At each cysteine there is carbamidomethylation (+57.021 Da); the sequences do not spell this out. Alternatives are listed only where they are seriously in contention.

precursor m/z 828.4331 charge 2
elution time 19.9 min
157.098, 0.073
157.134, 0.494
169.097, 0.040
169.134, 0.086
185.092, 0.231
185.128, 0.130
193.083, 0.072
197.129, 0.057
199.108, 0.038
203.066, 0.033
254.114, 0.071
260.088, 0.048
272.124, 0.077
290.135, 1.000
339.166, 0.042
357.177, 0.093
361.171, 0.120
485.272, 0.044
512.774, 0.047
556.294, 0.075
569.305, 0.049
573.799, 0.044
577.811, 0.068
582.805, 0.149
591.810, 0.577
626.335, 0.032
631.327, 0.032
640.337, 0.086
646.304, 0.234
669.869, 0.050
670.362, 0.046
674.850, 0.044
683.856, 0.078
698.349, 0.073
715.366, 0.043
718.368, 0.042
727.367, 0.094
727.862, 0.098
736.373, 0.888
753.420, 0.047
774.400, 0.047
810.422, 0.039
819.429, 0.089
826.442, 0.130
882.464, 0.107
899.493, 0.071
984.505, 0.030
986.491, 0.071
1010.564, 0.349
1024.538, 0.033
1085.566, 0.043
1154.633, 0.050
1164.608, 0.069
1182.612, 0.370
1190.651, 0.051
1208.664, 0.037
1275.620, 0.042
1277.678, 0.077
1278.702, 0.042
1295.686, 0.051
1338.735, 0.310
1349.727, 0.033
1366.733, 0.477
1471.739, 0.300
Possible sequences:
1) AIPVSREEKPTSAPSS	99%
Elemental formula: C70H118N20O26 | Matched intensity: 69% | Bond coverage: 9 of 15 | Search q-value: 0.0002 | Source protein: Alpha-crystallin A chain (CRYAA, P02489) | Species: Homo sapiens | Observed mass: 1654.852 Da | Order taken from the database: A1-I2, P3-V4, S5-E7, P10-T11
Peak assignments: 193.083 -> y2 | 290.135 -> y3 | 361.171 -> y4 | 646.304 -> y7 | 774.400 -> y8 | 1275.620 -> y12 | 1471.739 -> y14 | 736.373 -> y14 2+ | 185.128 -> b2 | 753.420 -> b7 | 882.464 -> b8 | 1010.564 -> b9 | 1208.664 -> b11 | 1295.686 -> b12 | 1366.733 -> b13 | 272.124 -> y3-H2O | 727.367 -> y14-H2O 2+ | 727.862 -> y14-NH3 2+ | 1190.651 -> b11-H2O | 1277.678 -> b12-H2O | 157.134 -> a2 | 1338.735 -> a13 | 819.429 -> prec-H2O 2+ | 157.098 -> internal PS-CO | 169.097 -> internal AP | 169.134 -> internal PV-CO | 185.092 -> internal PS | 197.129 -> internal PV | 199.108 -> internal PT | 357.177 -> internal PTSA | 569.305 -> internal PVSRE | 698.349 -> internal PVSREE

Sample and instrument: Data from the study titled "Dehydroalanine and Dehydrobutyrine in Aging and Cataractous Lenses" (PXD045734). Sample source (organism): Homo sapiens. Peptides were produced with trypsin as the protease. The peptide ions were fragmented by HCD; the mass spectrometer was Q Exactive.